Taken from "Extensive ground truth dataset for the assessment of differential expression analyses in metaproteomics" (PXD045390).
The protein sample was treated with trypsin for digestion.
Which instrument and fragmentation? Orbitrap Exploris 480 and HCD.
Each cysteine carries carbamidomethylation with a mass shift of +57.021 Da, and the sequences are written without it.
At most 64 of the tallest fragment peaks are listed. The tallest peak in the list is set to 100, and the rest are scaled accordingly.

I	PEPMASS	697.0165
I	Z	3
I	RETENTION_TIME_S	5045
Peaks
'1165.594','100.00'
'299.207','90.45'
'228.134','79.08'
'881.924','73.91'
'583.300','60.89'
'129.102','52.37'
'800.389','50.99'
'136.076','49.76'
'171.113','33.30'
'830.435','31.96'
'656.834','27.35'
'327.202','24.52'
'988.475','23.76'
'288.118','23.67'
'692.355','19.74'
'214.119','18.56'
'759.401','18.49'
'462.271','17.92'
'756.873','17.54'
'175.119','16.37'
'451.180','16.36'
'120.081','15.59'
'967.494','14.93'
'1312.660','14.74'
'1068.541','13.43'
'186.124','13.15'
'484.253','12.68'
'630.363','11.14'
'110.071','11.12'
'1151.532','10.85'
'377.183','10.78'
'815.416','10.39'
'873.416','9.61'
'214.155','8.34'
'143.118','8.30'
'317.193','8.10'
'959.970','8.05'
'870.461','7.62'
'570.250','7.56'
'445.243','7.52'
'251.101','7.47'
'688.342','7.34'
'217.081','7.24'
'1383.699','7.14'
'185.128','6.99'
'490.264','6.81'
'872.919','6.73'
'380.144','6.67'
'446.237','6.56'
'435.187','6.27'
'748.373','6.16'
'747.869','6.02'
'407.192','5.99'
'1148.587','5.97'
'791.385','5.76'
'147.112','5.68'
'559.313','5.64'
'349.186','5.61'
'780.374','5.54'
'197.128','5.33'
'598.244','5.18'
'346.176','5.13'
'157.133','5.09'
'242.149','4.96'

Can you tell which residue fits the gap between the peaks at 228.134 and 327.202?
Difference 99.068, in line with valine (V) (residue mass 99.068).

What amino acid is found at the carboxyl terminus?
Arginine, symbol R.

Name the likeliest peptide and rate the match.
LGGVYSEAFPTHAEALEAAR
Confidence in the match: almost certain

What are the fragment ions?
175.119: y_1; 317.193: y_3; 446.237: y_4; 559.313: y_5; 630.363: y_6; 759.401: y_7; 830.435: y_8; 967.494: y_9; 484.253: y_9^2+; 1068.541: y_10; 1165.594: y_11; 583.300: y_11^2+; 1312.660: y_12; 656.834: y_12^2+; 1383.699: y_13; 692.355: y_13^2+; 756.873: y_14^2+; 800.389: y_15^2+; 881.924: y_16^2+; 959.970: y_18^2+; 988.475: y_19^2+; 171.113: b_2; 228.134: b_3; 327.202: b_4; 490.264: b_5; 747.869: y_14-H2O^2+; 791.385: y_15-H2O^2+; 872.919: y_16-H2O^2+; 873.416: y_16-NH3^2+; 143.118: a_2; 299.207: a_4; 462.271: a_5; 157.133: int. AL-CO; 185.128: int. AL; 214.119: int. GGV; 217.081: int. SE; 251.101: int. YS; 288.118: int. SEA; 346.176: int. FPT; 377.183: int. GGVY; 380.144: int. YSE; 407.192: int. GVYS; 435.187: int. SEAF; 451.180: int. YSEA; 110.071: immonium H; 120.081: immonium F; 136.076: immonium Y; 748.373: y_14-H2O^2+ 13C

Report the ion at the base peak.
m/z 1165.594 is labelled y_11, which refers to the last 11 residues (PTHAEALEAAR), charge 1+.

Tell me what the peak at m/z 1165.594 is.
mz=1165.594; ion=y_11; description=the last 11 residues (PTHAEALEAAR), charge 1+

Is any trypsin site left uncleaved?
Count: 0.